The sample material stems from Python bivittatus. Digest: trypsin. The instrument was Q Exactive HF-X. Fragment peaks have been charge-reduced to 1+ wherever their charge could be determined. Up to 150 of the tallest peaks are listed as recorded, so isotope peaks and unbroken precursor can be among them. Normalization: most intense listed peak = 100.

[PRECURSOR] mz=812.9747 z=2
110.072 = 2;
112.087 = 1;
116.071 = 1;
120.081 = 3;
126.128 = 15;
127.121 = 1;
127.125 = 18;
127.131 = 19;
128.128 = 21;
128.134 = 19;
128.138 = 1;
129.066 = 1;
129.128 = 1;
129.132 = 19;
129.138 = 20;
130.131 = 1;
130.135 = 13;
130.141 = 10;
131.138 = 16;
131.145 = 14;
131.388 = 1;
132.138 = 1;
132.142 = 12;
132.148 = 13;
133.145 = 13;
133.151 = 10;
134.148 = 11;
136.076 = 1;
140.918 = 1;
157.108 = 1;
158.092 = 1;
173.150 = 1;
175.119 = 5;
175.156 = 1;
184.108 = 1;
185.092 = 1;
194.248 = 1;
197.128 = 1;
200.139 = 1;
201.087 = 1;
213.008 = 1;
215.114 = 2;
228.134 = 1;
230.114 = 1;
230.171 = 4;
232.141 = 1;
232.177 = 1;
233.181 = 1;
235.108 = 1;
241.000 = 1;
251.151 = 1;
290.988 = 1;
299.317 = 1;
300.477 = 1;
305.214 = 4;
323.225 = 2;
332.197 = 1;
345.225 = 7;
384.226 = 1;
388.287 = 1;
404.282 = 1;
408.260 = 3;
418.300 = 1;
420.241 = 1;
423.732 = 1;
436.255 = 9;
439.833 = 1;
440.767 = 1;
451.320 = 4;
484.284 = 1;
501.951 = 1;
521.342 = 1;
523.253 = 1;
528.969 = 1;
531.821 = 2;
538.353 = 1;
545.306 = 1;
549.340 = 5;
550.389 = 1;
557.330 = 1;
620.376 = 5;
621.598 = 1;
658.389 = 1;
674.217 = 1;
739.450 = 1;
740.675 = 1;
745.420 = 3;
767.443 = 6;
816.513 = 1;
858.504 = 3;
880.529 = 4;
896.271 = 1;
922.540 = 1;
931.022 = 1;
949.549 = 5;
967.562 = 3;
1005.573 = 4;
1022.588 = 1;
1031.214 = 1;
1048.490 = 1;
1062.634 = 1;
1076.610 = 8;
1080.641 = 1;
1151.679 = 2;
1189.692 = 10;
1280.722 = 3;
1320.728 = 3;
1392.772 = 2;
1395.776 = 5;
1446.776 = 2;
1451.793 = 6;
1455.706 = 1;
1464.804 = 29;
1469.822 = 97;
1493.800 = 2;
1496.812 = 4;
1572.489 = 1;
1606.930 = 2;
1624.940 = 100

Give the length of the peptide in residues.
Residue count: 12.

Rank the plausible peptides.
- [TMTpro]-MLAFLSLAEIGR: 0.99

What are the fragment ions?
  112.087 immonium R-NH3
  120.081 immonium F
  126.128 tag reporter
  127.121 tag reporter
  127.125 tag reporter
  127.131 tag reporter
  128.128 tag reporter
  128.134 tag reporter
  128.138 tag reporter
  129.128 tag reporter
  129.132 tag reporter
  129.138 tag reporter
  130.131 tag reporter
  130.135 tag reporter
  130.141 tag reporter
  131.138 tag reporter
  131.145 tag reporter
  132.138 tag reporter
  132.142 tag reporter
  132.148 tag reporter
  133.145 tag reporter
  133.151 tag reporter
  134.148 tag reporter
  157.108 y1-H2O
  158.092 y1-NH3
  175.119 y1
  215.114 y2-NH3
  232.141 y2
  305.214 intact tag
  332.197 internal-LAF
  345.225 y3
  408.260 a1
  436.255 b1
  521.342 a2
  545.306 y5
  549.340 b2
  620.376 b3
  658.389 y6
  739.450 a4
  745.420 y7
  767.443 b4
  858.504 y8
  880.529 b5
  949.549 b6-H2O
  967.562 b6
  1005.573 y9
  1062.634 b7-H2O
  1076.610 y10
  1080.641 b7
  1151.679 b8
  1189.692 y11
  1280.722 b9
  1624.940 precursor

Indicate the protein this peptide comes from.
Cullin-associated NEDD8-dissociated protein 1-like (LOC103051252, A0A9F5MQ10), residues 841 to 852.

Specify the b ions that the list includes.
b1, b2, b3, b4, b5, b6, b7, b8 and b9.

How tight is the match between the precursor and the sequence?
Calc. m/z 812.9744, error +0.3 ppm.

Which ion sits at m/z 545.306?
m/z 545.306 represents y5, namely the last 5 residues (AEIGR), charge 1+.